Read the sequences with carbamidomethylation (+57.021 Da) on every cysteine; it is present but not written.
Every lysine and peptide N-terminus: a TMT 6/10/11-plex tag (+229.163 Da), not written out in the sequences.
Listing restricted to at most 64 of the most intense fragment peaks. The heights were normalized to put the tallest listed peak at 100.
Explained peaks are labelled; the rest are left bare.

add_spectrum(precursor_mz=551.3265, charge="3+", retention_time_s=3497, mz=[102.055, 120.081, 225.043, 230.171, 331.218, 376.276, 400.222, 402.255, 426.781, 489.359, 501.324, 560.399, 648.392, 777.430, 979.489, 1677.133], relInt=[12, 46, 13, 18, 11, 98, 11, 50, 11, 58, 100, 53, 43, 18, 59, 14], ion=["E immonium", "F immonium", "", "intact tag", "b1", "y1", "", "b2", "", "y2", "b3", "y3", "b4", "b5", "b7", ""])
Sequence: TAVFESDIALK
P(correct): 0.99
PTMs: only the fixed ones | Calculated mass: 1650.9598 Da | Precursor mass error: -1.3 ppm | Intensity explained: 92% | Bonds covered: 9 of 10 | Source protein: Complement component C9 (c9, B8A565) | Observed mass: 1650.958 Da

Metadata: The sample was sourced from Danio rerio. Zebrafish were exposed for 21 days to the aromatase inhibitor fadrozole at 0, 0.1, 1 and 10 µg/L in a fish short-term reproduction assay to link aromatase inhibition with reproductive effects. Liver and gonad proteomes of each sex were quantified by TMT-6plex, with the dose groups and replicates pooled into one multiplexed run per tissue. Conditions of this sample: material: testis; time: 21 days exposure. Digestion was done with trypsin. The instrument in this experiment was Q Exactive.